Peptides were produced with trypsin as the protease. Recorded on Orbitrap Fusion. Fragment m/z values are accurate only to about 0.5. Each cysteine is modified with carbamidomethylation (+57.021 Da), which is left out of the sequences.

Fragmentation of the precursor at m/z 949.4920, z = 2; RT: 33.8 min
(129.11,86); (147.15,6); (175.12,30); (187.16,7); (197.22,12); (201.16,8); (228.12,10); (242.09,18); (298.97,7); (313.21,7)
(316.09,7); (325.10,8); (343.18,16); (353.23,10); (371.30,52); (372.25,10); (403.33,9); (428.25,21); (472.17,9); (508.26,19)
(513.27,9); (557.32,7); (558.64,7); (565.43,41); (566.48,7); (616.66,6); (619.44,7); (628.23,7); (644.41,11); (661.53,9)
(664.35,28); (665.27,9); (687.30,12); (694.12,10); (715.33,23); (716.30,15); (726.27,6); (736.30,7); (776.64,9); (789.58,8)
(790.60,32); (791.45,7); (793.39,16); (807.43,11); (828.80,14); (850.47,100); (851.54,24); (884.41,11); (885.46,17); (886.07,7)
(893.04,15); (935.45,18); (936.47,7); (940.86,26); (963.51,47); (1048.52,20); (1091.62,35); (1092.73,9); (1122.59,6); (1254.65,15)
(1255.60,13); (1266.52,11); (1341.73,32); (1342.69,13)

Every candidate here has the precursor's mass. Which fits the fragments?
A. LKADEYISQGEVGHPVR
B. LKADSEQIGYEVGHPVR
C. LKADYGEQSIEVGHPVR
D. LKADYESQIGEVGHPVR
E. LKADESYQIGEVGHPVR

The answer is E.

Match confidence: 99%
Ion assignments: y1 175.12; b2 242.09; b3 313.21; y3-H2O 353.23; y3 371.30; y3 13C 372.25; b4 428.25; y4 508.26; b5 557.32; y5 565.43; y5 13C 566.48; b6 644.41; y6 664.35; y6 13C 665.27; y7 793.39; b7 807.43; y15++ 828.80; y8 850.47; y8 13C 851.54; y16++ 893.04; b8 935.45; b8 13C 936.47; y9 963.51; b9 1048.52; y10 1091.62; y10 13C 1092.73; y11 1254.65; y11 13C 1255.60; y12 1341.73; y12 13C 1342.69